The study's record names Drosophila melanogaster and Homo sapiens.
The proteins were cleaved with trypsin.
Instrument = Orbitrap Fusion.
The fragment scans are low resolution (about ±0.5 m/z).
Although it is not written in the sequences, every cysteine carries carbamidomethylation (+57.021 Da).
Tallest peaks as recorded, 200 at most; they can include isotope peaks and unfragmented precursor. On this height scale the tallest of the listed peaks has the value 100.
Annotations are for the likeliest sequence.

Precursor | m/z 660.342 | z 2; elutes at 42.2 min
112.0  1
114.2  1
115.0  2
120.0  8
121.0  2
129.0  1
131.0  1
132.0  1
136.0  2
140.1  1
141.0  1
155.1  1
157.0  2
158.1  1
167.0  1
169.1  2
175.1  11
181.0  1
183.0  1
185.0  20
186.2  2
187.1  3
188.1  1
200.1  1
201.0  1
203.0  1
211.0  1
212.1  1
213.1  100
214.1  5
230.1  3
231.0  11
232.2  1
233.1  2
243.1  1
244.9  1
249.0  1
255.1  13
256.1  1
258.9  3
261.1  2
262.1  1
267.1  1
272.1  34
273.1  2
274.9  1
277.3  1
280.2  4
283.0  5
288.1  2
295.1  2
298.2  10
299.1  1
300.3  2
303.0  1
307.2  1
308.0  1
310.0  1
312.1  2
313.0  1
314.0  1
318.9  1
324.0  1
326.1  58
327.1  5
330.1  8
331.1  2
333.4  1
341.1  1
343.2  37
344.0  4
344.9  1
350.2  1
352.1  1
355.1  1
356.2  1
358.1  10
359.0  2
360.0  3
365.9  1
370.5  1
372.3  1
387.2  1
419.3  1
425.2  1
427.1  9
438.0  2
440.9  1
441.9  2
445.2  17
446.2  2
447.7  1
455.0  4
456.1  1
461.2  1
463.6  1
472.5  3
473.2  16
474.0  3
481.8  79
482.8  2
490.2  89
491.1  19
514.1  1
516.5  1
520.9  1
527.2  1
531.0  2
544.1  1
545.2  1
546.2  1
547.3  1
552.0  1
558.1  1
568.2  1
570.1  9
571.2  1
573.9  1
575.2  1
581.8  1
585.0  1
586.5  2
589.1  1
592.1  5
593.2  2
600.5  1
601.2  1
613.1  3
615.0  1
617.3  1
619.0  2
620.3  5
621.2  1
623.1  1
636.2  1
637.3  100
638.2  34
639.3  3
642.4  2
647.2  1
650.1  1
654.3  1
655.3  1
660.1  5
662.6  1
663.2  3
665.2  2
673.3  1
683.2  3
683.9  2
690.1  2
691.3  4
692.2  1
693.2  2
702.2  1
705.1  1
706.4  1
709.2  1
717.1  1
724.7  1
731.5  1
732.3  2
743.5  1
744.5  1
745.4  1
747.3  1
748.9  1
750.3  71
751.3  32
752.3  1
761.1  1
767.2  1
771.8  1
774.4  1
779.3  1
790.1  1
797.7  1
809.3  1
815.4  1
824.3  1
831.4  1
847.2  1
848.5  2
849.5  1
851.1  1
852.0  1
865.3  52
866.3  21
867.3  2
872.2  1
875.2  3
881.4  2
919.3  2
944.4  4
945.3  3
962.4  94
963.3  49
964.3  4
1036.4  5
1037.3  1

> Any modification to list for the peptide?
Yes. To be listed: cyclisation to pyroglutamate on the N-terminus.

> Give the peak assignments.
175.1 is y1 | 272.1 is y2 | 343.2 is y3 | 490.2 is y4 | 637.3 is y5 | 750.3 is y6 | 865.3 is y7 | 962.4 is y8 | 481.8 is y8 2+ | 258.9 is b2 | 358.1 is b3 | 455.0 is b4 | 570.1 is b5 | 683.2 is b6 | 255.1 is y2-NH3 | 326.1 is y3-NH3 | 473.2 is y4-NH3 | 620.3 is y5-NH3 | 944.4 is y8-H2O | 665.2 is b6-H2O | 231.0 is a2 | 330.1 is a3 | 427.1 is a4 | 120.0 is imm F | 359.0 is b3 13C | 456.1 is b4 13C | 474.0 is y4-NH3 13C | 491.1 is y4 13C | 571.2 is b5 13C | 621.2 is y5-NH3 13C | 638.2 is y5 13C | 751.3 is y6 13C | 866.3 is y7 13C | 945.3 is y8-H2O 13C | 963.3 is y8 13C

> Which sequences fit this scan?
[Gln->pyro-Glu]-QFVPDLFFAPR
Confidence in the match: very high